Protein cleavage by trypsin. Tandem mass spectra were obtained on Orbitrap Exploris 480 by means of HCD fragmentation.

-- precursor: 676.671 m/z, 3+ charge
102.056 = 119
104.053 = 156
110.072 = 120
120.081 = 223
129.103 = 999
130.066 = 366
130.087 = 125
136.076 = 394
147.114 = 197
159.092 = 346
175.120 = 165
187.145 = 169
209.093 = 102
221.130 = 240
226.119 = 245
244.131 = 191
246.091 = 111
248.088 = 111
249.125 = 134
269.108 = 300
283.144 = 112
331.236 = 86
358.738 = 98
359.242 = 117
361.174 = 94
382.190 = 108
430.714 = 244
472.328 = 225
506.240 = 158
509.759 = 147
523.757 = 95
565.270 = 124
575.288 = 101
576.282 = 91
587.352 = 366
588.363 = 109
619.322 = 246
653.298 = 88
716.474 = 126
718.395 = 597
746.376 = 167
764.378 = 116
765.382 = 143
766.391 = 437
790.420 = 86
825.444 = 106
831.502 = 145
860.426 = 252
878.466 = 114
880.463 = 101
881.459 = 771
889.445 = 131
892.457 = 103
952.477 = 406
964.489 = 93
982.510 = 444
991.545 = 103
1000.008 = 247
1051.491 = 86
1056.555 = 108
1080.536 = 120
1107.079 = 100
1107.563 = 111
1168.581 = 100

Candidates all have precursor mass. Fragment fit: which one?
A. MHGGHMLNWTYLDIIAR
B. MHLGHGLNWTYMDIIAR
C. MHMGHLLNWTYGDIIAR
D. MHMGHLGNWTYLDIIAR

Answer: B, MHLGHGLNWTYMDIIAR. A count of matched b and y ions gives 6 for A, 16 for B, 6 for C and 6 for D.

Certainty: near certain, 99%
Annotated peaks: 104.053 imm M | 110.072 imm H | 136.076 imm Y | 159.092 imm W | 175.120 y1 | 269.108 b2 | 359.242 y3 | 382.190 b3 | 430.714 b8^2+ | 472.328 y4 | 523.757 b9^2+ | 565.270 b10-18^2+ | 576.282 b5 | 587.352 y5 | 718.395 y6 | 746.376 b7 | 860.426 b8 | 880.463 y15^2+ | 881.459 y7 | 964.489 y8-18 | 982.510 y8 | 1168.581 y9
Probable co-eluting peptide: ATTQWFIAMER, 2+, precursor 677.34. Ions: 506.240 y4 | 619.322 y5 | 766.391 y6 | 952.477 y7 | 1080.536 y8